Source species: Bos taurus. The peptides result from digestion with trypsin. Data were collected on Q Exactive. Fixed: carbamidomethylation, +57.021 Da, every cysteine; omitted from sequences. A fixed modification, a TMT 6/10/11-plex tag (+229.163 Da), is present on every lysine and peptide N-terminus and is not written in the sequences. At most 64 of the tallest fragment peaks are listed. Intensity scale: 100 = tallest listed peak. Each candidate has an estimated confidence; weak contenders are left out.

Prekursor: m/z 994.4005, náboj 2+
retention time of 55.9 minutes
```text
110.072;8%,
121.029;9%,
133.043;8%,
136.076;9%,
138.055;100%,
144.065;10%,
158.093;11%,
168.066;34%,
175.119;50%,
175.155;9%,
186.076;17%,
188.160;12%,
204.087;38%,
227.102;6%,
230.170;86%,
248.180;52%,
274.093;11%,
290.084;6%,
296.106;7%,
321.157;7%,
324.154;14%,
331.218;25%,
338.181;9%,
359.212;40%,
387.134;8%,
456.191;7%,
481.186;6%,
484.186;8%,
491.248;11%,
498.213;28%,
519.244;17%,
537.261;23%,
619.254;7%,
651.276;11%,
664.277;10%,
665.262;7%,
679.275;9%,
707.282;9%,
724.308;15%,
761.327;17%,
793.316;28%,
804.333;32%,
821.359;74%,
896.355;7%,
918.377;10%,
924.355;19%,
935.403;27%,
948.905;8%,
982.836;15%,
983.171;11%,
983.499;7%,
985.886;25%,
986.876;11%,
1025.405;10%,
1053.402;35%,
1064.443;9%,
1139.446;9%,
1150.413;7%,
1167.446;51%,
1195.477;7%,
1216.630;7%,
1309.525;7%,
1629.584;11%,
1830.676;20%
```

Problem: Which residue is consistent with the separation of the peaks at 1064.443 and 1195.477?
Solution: The spacing of 131.034 matches methionine (M), whose residue mass is 131.040.

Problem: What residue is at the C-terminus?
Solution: R, that is, arginine.

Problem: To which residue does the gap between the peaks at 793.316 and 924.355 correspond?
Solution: The observed gap, 131.039, agrees with the residue mass of methionine (M), 131.040.

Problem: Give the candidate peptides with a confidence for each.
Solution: ECCNMENPPECYR [high, 99%]

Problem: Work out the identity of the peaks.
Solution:
133.04: C(cam) immonium
136.08: Y immonium
158.09: y1-NH3
175.12: y1
227.10: PE internal
230.17: tag ion
321.16: y2-NH3
324.15: PPE internal
331.22: a1
338.18: y2
359.21: b1
387.13: PEC internal
481.19: y3-NH3
484.19: PPEC internal
491.25: a2
498.21: y3
519.24: b2
651.28: a3
679.28: b3
707.28: y5-NH3
724.31: y5
793.32: b4
804.33: y6-NH3
821.36: y6
918.38: y7-NH3
924.36: b5
935.40: y7
985.89: precursor-NH3 2+
1025.41: a6
1053.40: b6
1064.44: y8
1139.45: a7
1150.41: b7-NH3
1167.45: b7
1195.48: y9
1309.53: y10
1629.58: y12

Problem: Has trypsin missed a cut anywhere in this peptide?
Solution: Zero missed sites.

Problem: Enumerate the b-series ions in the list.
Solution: b1, b2, b3, b4, b5, b6 and b7.